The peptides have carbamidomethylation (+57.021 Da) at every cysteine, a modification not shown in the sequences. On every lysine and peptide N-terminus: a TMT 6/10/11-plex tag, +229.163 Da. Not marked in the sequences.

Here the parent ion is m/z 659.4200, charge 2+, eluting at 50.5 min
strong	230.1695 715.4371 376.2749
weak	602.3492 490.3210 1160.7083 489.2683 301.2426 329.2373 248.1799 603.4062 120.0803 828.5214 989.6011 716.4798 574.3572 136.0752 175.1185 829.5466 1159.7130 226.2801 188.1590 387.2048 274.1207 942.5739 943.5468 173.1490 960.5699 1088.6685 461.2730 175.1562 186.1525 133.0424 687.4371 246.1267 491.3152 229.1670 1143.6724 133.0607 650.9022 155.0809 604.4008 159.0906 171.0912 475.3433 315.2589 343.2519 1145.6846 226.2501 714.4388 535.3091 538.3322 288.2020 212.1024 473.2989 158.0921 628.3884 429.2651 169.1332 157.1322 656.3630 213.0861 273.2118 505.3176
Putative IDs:
  VCLLINK 80%
  VCLLLNK 15%
Leucine and isoleucine cannot be told apart here.
Measured neutral mass: 1316.825 Da
Annotation (top candidate): 376.2749 is y1 | 490.3210 is y2 | 603.4062 is y3 | 716.4798 is y4 | 989.6011 is y6 | 329.2373 is b1 | 489.2683 is b2 | 602.3492 is b3 | 715.4371 is b4 | 828.5214 is b5 | 942.5739 is b6 | 473.2989 is y2-17 | 301.2426 is a1 | 461.2730 is a2 | 574.3572 is a3 | 687.4371 is a4 | 650.9022 is prec-17(2+) | 246.1267 is internal CL-28 | 274.1207 is internal CL | 387.2048 is internal CLL | 133.0424 is immonium C(cam) | 230.1695 is cleaved tag

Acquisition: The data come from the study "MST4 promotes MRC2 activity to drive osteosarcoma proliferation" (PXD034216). The biological material was derived from Homo sapiens. Sample conditions: strain: SaOS-2; material: osteosarcoma cells; tmt mix: MST4 overexpression and empty vector control, three replicates each. Proteins were subjected to digestion with trypsin. Precursors were fragmented using HCD; instrument: Orbitrap Fusion.